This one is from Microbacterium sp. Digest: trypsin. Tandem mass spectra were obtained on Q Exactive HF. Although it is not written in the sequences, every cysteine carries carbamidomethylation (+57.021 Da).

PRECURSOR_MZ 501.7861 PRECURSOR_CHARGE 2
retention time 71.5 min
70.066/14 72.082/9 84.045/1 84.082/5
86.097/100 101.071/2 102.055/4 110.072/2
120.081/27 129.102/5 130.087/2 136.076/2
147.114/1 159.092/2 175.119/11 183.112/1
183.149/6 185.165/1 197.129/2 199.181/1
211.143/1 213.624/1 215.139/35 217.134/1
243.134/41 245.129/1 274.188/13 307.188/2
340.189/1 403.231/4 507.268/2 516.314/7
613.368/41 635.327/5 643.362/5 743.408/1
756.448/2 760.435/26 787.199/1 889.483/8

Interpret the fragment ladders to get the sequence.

Since the precursor at m/z 501.7861 has charge 2+, its neutral mass is 1001.558 Da.

Here is the y series, read from the C-terminus and starting from water plus a proton (19.018):
y1 175.119: +156.101 = R
y2 274.188: +99.069 = V
y3 403.231: +129.043 = E
y4 516.314: +113.083 = L/I
y5 613.368: +97.054 = P
y6 760.435: +147.067 = F
y7 889.483: +129.048 = E
Remaining mass between the last y ion and MH+: 113.08 = L/I

Calculated mass 1001.555 Da; matched peptide IEFPIEVR. The masses do not tell L from I, so that choice is not read from the ladders.

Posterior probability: 99%
Matched peaks: 175.119 -> y1+, 274.188 -> y2+, 403.231 -> y3+, 516.314 -> y4+, 613.368 -> y5+, 307.188 -> y5++, 760.435 -> y6+, 889.483 -> y7+, 243.134 -> b2+, 743.408 -> y6-NH3+, 215.139 -> a2+, 183.149 -> int(PI-CO), 211.143 -> int(PI), 217.134 -> int(FP-CO), 245.129 -> int(FP), 340.189 -> int(PIE), 70.066 -> P immonium, 72.082 -> V immonium, 84.045 -> E-H2O immonium, 86.097 -> L/I immonium, 102.055 -> E immonium, 120.081 -> F immonium